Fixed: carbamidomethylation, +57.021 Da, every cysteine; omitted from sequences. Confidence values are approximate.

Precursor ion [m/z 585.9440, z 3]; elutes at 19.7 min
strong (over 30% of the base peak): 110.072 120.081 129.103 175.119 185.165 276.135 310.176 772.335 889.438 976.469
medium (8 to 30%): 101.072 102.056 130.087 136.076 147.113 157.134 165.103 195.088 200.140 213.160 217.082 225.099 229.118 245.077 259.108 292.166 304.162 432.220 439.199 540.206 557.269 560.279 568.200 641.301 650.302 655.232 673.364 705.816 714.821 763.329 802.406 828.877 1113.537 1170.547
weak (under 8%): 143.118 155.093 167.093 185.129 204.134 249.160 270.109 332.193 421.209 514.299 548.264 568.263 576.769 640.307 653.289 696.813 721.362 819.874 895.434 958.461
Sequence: VLDEEGHSSELQQER (99%)
Modifications: none
Chemical formula: C71H114N22O30
Monoisotopic mass: 1754.8071 Da
Precursor mass error: +1.7 ppm
Backbone bonds with an ion: 14 of 14
Protein: Nesprin-1-like (LOC116308019, A0A6P8J3K3)
Measured neutral mass: 1754.810 Da
Residues the ladder does not order: none
Peak annotations: a2 at 185.165; y8 at 976.469; b3-H2O at 310.176; y13 2+ at 772.335; H immonium at 110.072; y7 at 889.438; y1 at 175.119; y14 2+ at 828.877; y5 at 673.364; b2 at 213.160; y9 2+ at 557.269; y4 at 560.279; y13-H2O 2+ at 763.329; y11-H2O 2+ at 641.301; y3 at 432.220; y10 at 1170.547; y6 at 802.406; int. DE at 245.077; y12-H2O 2+ at 705.816; int. SE at 217.082; int. GH at 195.088; E immonium at 102.056; y11 2+ at 650.302; y12 2+ at 714.821; int. LD at 229.118; y9 at 1113.537; Q immonium at 101.072; int. HS at 225.099; y2 at 304.162; y9-H2O 2+ at 548.264; y14-H2O 2+ at 819.874; b5-H2O at 568.263; int. GH-CO at 167.093; y8-H2O at 958.461; y10-H2O 2+ at 576.769

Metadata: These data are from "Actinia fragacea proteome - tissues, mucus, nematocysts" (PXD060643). Taxon: Actinia fragacea. Recorded for this sample: extract: SDT buffer protein extract, trypsin digest. The protease here was trypsin. Mass spectrometer Q Exactive HF, fragmentation HCD.